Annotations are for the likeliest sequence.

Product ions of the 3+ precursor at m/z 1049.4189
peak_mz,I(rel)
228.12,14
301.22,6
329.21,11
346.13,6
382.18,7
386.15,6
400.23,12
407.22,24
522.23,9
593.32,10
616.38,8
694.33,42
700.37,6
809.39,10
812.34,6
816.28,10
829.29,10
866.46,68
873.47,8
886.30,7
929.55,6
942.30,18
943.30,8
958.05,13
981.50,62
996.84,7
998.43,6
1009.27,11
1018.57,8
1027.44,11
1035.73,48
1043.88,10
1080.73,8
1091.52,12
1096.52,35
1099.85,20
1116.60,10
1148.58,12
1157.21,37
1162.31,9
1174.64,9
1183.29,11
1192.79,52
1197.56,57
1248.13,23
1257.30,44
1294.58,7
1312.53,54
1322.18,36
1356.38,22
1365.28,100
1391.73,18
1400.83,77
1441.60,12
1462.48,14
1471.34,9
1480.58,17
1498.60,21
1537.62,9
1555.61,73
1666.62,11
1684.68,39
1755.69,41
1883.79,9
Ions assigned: 228.12 -> b3-H2O, 329.21 -> b4-H2O, 382.18 -> b8²⁺, 400.23 -> b5-H2O, 407.22 -> y3, 522.23 -> y4, 593.32 -> y5, 616.38 -> b7-H2O, 694.33 -> y6, 809.39 -> y7, 866.46 -> y8, 942.30 -> y18²⁺, 981.50 -> y9, 1035.73 -> y20²⁺, 1096.52 -> y10, 1099.85 -> y21²⁺, 1157.21 -> y22²⁺, 1192.79 -> y23²⁺, 1197.56 -> y11, 1248.13 -> y24-H2O²⁺, 1257.30 -> y24²⁺, 1294.58 -> y12-H2O, 1312.53 -> y12, 1365.28 -> y26²⁺, 1391.73 -> b14 or y27-H2O²⁺, 1400.83 -> y27²⁺, 1441.60 -> y13, 1480.58 -> y14-H2O, 1498.60 -> y14, 1537.62 -> y15-H2O, 1555.61 -> y15, 1666.62 -> y16-H2O, 1684.68 -> y16, 1755.69 -> y17, 1883.79 -> y18
Putative IDs:
1) TSGTASEEANEGEKAEGGEDTDDGDTADTMR: 0.99
Monoisotopic mass: 3145.2385 Da
Error: -1.2 ppm
Explained intensity: 79%
Backbone bonds with an ion: 23 of 30
Measured neutral mass: 3145.235 Da

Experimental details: Sample conditions: run type: fraction series; organism: Candidatus Nanohaloarchaeum antarcticus with Halorubrum lacusprofundi (enrichment co-culture); material: cells (whole cell protein extract); extract: SDS-PAGE gel slice, in-gel trypsin digest; fraction: gel slice below 52 kDa. Digestion protease: trypsin. Note that the instrument was Orbitrap Fusion Lumos. Low-resolution MS/MS; allow 0.5 m/z on fragment masses.